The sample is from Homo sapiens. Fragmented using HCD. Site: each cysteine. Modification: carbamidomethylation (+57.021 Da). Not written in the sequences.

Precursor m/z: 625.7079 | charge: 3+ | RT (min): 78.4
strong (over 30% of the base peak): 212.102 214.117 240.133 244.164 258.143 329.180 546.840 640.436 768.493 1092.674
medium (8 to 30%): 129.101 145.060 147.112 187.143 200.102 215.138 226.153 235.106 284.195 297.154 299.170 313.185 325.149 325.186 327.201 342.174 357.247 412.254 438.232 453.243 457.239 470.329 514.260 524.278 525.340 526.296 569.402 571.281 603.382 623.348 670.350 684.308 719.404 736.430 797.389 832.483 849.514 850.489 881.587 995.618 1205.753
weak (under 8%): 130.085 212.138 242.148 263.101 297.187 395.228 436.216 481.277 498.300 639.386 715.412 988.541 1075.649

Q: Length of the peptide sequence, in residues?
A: Its length is 18 residues.

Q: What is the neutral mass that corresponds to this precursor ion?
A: 1874.102 Da, from (m/z − 1.00728) × 3.

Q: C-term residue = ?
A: Lysine, K.

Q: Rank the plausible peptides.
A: (carb)-TIAQGGVLPNIQAVLLPK, very strong, 99%

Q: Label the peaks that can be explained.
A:
y1-18 129.101
y1-17 130.085
b1 145.060
y1 147.112
AQ internal 200.102
PN internal 212.102
GGV internal 214.117
y2-18 226.153
b2-18 240.133
IQ internal 242.148
y2 244.164
b2 258.143
AVL internal 284.195
QAV internal 299.170
IAQ internal 313.185
LPN internal 325.186
GGVL internal 327.201
b3 329.180
QGGV internal 342.174
y3 357.247
IQAV internal 412.254
PNIQ internal 453.243
b4 457.239
y4 470.329
b5 514.260
PNIQA internal 524.278
y10(2+) 546.840
y5 569.402
b6 571.281
y11(2+) 603.382
PNIQAV internal 623.348
y6 640.436
b7 670.350
y7 768.493
y9 995.618
y10-17 1075.649
y10 1092.674
y11 1205.753

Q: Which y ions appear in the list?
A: y1, y2, y3, y4, y5, y6, y7, y9, y10 and y11.